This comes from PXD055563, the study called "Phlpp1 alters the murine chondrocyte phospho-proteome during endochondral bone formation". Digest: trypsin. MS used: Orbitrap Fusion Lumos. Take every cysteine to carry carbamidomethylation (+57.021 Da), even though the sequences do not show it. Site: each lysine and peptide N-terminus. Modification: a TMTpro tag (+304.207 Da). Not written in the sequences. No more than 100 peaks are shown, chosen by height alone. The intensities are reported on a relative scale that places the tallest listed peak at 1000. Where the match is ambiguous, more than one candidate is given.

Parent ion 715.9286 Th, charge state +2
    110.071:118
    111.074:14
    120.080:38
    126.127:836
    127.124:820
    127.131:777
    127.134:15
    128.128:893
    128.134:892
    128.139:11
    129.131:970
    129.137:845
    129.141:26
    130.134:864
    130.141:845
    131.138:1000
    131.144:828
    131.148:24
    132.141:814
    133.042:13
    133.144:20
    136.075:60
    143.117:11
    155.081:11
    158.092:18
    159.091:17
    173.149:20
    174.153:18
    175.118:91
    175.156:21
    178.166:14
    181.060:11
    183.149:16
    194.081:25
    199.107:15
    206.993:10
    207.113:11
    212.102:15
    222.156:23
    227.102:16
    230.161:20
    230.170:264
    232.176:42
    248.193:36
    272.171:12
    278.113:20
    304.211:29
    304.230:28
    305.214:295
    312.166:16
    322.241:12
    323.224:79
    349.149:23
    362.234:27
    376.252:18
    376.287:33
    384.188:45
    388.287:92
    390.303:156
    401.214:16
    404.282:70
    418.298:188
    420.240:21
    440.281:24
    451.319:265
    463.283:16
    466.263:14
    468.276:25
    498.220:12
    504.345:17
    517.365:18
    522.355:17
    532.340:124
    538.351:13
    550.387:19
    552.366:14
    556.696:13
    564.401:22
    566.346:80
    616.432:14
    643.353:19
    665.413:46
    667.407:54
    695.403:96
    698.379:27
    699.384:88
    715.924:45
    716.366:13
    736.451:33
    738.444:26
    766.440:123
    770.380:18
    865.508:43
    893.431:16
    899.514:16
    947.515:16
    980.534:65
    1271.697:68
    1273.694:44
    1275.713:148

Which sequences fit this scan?
LNYAVDK [firm]

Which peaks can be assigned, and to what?
126.13 → reporter ion
127.12 → reporter ion
127.13 → reporter ion
127.13 → reporter ion
128.13 → reporter ion
128.13 → reporter ion
128.14 → reporter ion
129.13 → reporter ion
129.14 → reporter ion
129.14 → reporter ion
130.13 → reporter ion
130.14 → reporter ion
131.14 → reporter ion
131.14 → reporter ion
131.15 → reporter ion
132.14 → reporter ion
133.14 → reporter ion
136.08 → imm. Y
305.21 → whole tag
349.15 → internal NYA
390.30 → a1+
418.30 → b1+
451.32 → y1+
504.35 → a2+
532.34 → b2+
566.35 → y2+
665.41 → y3+
667.41 → a3+
695.40 → b3+
715.92 → prec++
736.45 → y4+
738.44 → a4+
766.44 → b4+
865.51 → b5+
899.51 → y5+
980.53 → b6+

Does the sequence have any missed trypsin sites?
None.

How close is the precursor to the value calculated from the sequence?
Calculated m/z: 715.9286; error: 0.0 ppm.